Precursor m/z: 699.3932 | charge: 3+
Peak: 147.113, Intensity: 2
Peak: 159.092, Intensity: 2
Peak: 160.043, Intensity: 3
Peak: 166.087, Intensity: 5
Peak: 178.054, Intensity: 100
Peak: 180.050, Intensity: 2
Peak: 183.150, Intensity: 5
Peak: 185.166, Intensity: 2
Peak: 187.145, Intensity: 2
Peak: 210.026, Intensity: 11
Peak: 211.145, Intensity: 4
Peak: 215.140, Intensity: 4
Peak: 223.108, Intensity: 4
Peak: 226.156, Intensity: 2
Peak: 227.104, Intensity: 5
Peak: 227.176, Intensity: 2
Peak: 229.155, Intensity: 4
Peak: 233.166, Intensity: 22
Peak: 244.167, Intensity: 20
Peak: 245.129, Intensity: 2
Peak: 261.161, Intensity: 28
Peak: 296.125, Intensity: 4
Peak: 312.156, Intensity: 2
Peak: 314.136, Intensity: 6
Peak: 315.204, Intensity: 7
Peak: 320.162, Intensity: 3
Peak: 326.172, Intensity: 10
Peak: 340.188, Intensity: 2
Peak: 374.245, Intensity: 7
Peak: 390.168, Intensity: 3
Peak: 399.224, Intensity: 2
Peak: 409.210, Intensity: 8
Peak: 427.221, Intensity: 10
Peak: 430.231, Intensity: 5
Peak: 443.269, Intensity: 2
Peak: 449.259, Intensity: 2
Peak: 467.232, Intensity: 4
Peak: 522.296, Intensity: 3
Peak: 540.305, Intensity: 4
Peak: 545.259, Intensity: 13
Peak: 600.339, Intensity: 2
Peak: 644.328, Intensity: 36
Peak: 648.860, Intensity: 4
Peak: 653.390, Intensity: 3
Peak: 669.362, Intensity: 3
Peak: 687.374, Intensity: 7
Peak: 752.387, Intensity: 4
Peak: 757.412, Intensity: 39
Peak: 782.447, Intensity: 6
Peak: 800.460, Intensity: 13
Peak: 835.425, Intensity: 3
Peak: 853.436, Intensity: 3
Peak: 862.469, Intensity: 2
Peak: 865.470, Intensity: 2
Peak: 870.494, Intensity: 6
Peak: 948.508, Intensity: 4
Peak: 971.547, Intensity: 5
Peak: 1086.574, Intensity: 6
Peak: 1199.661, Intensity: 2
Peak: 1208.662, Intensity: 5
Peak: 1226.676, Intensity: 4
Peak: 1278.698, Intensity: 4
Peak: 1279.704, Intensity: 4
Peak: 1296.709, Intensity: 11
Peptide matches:
1) FILPESLPLDTLLVDDAPK: 99%
Modifications: none | Monoisotopic mass: 2095.1453 Da | Precursor mass error: +6.0 ppm | Explained intensity: 64% | Bonds covered: 16 of 18 | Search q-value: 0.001 | Order taken from the database: F1-I2, P4-E5
Labelled peaks:
mz,ion
147.113,y1 +K
244.167,y2 +P
315.204,y3 +A
430.231,y4 +D
545.259,y5 +D
644.328,y6 +V
757.412,y7 +L
870.494,y8 +L
971.547,y9 +T
1086.574,y10 +D
1199.661,y11 +L
1296.709,y12 +P
648.860,y12 2+
261.161,b2 +FI
374.245,b3 +L
600.339,b5 +PE
687.374,b6 +S
800.460,b7 +L
1226.676,b11
226.156,y2-H2O
1278.698,y12-H2O
669.362,b6-H2O
782.447,b7-H2O
1208.662,b11-H2O
233.166,a2
183.150,int(LP-CO)
187.145,int(TL-CO)
211.145,int(LP)
215.140,int(TL)
227.104,int(PE)
227.176,int(IL)
296.125,int(PES-H2O)
314.136,int(PES)
326.172,int(PLD)
340.188,int(LPE)
427.221,int(LPES)
540.305,int(PLDTL)
653.390,int(PLDTLL)
1279.704,y12-H2O M+1

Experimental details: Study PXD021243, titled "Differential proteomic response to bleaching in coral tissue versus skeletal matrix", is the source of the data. Conditions of this sample: organism: Montipora capitata; material: skeletal matrix; treatment: non-bleached. Peptides were produced with trypsin as the protease. Measured on Q Exactive (HCD).